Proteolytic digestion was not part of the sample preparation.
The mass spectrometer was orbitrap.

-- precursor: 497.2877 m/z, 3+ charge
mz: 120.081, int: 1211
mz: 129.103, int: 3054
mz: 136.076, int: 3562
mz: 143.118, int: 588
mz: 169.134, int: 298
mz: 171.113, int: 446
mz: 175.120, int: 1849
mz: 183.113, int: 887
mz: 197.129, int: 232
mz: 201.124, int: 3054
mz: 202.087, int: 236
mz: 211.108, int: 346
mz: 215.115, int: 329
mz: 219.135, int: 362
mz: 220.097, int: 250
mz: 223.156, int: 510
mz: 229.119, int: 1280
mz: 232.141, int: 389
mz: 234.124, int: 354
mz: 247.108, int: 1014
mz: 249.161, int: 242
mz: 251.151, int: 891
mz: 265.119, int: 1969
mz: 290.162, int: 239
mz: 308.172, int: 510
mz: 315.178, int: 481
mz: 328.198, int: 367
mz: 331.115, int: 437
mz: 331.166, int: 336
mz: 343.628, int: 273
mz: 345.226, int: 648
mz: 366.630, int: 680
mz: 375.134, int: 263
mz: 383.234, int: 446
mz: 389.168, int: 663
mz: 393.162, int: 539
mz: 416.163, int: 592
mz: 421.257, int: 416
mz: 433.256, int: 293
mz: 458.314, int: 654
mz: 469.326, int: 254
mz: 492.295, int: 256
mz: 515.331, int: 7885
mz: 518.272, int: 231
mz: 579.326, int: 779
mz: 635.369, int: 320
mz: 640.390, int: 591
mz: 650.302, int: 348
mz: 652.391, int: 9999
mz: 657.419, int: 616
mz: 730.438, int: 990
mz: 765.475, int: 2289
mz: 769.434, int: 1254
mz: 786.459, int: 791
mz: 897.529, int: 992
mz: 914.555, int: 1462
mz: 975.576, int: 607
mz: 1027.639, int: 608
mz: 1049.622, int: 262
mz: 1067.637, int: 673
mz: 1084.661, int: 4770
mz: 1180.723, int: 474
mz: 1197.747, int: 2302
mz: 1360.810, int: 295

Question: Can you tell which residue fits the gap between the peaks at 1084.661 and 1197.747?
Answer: Gap 113.086: leucine or isoleucine (L/I), residue mass 113.084.

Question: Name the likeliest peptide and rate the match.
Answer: {"EYLGLKENIRVR": "99%"}

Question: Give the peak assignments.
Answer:
- 136.076: Imm-Y
- 175.120: y(1)
- 265.119: a(2)
- 640.390: y(5)-NH3
- 657.419: y(5)
- 769.434: y(6)-NH3
- 786.459: y(6)
- 897.529: y(7)-NH3
- 914.555: y(7)
- 1027.639: y(8)
- 1067.637: y(9)-NH3
- 1084.661: y(9)
- 1180.723: y(10)-NH3
- 1197.747: y(10)
- 1360.810: y(11)
Further peaks fit a co-eluting peptide: EVLHGLIGR/2 at m/z 497.30, with b(2) 229.119, y(2) 232.141, y(3) 345.226, y(5) 515.331, y(6) 652.391, y(7) 765.475